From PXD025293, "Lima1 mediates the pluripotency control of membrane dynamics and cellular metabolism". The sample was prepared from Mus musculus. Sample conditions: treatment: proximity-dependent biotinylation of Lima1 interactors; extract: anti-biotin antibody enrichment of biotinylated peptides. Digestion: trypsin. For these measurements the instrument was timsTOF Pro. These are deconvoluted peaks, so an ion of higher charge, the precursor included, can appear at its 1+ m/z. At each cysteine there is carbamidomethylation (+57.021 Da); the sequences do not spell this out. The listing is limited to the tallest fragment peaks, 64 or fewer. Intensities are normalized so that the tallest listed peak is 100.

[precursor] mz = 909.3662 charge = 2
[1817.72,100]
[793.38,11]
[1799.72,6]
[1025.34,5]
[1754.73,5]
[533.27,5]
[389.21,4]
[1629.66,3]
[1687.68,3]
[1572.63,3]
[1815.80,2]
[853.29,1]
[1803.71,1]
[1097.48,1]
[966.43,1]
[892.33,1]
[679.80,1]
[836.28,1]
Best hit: MGGGGTM[Oxidation]NMGDPYGSGGQK
Assignment confidence: 0.50
Alternatives: MGGGGTMNM[Oxidation]GDPYGSGGQK, probability 0.40
The site of the modification is ambiguous.
Marked peaks, assuming the first: 389.21 is y4, 533.27 is y6, 793.38 is y8, 836.28 is b9-NH3, 853.29 is b9, 1025.34 is b11, 1572.63 is y16, 1629.66 is y17, 1817.72 is precursor